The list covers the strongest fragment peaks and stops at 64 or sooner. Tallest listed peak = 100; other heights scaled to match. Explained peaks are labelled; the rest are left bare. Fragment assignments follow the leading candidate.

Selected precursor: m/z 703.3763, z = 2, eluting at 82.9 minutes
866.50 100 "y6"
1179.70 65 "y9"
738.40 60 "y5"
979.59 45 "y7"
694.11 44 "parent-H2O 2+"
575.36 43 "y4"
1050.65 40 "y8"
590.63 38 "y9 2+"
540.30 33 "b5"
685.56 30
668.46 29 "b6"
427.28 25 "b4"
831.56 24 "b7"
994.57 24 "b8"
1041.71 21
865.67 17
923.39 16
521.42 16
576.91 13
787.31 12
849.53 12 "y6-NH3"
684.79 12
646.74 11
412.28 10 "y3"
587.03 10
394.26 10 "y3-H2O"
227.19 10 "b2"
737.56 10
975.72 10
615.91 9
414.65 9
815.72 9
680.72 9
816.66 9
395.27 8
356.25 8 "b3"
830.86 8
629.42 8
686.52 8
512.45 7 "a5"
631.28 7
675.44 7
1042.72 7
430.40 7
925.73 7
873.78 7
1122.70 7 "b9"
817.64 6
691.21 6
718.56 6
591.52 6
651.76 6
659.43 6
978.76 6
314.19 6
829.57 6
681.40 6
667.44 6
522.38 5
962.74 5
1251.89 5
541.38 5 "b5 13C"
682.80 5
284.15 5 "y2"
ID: LIEAIQYYQEK(+8.01), probability 0.99
Modified residues: a heavy SILAC label on K11
Formula: C59[13C]6H100N12[15N]2O20
Calculated monoisotopic mass: 1404.7380 Da
Precursor error: +0.0 ppm
Intensity explained: 63%
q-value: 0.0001
Source protein: Probable dual-specificity RNA methyltransferase RlmN (rlmN, A6QGB8)
Taxon: Staphylococcus aureus
Residues whose order the peaks leave open: E10-K11

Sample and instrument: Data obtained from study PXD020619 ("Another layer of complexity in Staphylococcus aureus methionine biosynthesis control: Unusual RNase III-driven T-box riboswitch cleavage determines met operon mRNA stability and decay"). The origin of the sample is Staphylococcus aureus subsp. aureus str. Newman. Cleaved with trypsin. Fragment ions were generated by CID. Fragments were measured at unit resolution, so match them within 0.5 m/z.